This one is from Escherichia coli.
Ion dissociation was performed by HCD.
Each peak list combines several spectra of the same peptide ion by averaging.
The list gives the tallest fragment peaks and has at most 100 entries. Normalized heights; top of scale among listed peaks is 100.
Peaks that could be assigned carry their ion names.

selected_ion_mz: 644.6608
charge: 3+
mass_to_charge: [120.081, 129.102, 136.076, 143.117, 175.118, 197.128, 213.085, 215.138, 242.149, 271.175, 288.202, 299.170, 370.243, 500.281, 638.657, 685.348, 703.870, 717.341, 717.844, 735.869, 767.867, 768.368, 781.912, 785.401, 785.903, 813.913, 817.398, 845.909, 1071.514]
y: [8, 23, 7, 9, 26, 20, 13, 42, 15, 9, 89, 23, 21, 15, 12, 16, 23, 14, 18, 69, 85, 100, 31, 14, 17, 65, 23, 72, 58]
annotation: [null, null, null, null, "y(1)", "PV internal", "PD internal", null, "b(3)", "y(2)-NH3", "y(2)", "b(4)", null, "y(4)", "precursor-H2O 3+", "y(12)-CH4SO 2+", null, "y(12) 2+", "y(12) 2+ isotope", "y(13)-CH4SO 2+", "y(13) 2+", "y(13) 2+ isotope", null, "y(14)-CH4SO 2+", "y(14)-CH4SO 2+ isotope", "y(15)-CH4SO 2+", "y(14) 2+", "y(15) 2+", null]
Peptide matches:
1. AGLGVTARPVEM(+15.99)M(+15.99)SPDLR: fairly confident
Mods: oxidation on M12 and oxidation on M13
Elemental formula: C80H138N24O27S2
Calculated mass: 1930.9605 Da
Matched intensity: 76%
Bonds covered: 7 of 17